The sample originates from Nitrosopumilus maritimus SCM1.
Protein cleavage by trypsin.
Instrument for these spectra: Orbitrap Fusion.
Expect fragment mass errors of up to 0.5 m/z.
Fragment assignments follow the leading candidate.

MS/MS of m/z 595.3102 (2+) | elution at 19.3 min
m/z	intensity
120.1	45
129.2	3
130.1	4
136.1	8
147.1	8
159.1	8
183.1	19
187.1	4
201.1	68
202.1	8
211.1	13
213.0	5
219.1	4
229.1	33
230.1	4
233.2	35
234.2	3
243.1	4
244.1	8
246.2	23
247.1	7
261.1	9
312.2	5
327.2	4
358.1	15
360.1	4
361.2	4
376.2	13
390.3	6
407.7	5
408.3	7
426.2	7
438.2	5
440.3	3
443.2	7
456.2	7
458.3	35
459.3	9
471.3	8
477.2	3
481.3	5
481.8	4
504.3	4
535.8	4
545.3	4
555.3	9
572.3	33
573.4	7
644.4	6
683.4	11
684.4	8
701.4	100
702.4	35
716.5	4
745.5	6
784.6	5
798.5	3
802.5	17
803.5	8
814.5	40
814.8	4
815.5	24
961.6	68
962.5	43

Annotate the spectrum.
147.1 → y1 +K
246.2 → y2 +V
458.3 → y4 +PD
572.3 → y5 +N
701.4 → y6 +E
814.5 → y7 +I
407.7 → y7++
961.6 → y8 +F
481.3 → y8++
229.1 → b2 +EV
376.2 → b3 +F
129.2 → y1-H2O
130.1 → y1-NH3
440.3 → y4-H2O
555.3 → y5-NH3
683.4 → y6-H2O
211.1 → b2-H2O
358.1 → b3-H2O
471.3 → b4-H2O
201.1 → a2
120.1 → Imm-F
459.3 → y4 isotope
573.4 → y5 isotope
702.4 → y6 isotope
962.5 → y8 isotope

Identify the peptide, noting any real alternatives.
{"EVFIENPDVK": 0.99}

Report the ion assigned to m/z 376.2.
m/z 376.2 is b3: the first 3 residues (EVF), charge 1+.